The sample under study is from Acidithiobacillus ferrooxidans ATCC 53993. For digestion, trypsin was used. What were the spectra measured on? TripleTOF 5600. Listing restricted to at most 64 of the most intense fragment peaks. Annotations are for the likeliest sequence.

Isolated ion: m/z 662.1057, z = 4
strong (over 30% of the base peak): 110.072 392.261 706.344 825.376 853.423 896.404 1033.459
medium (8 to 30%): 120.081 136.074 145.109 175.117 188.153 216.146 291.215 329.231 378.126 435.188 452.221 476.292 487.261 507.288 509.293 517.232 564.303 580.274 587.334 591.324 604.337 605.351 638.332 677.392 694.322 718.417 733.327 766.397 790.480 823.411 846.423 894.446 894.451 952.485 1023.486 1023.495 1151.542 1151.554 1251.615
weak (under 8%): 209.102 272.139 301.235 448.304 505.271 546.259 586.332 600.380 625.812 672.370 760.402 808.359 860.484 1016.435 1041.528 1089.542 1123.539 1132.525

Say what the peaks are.
291.215 -> y1 +K(itraq4); 392.261 -> y2 +T; 507.288 -> y3 +D; 564.303 -> y4 +G; 677.392 -> y5 +I; 790.480 -> y6 +L; 509.293 -> b3 +(itraq4)-VHQ; 638.332 -> b4 +E; 766.397 -> b5 +Q; 823.411 -> b6 +G; 894.451 -> b7 +A; 1023.495 -> b8 +E; 1151.554 -> b9 +Q; 625.812 -> b10(2+) +V; 110.072 -> imm. H; 136.074 -> imm. Y; 145.109 -> tag ion

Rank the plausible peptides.
(itraq4)-VHQEQGAEQVLSEIYLIGDTK(itraq4)
Confidence: confident

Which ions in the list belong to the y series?
y1, y2, y3, y4, y5 and y6.

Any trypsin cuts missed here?
There are none.

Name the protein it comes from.
3-deoxy-7-phosphoheptulonate synthase (DN052_09695, A0A2W1KEC1), residues 33 to 53 (other genes whose proteins hold it: 1).

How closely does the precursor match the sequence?
theoretical_mz=662.1061; error=-0.6 ppm.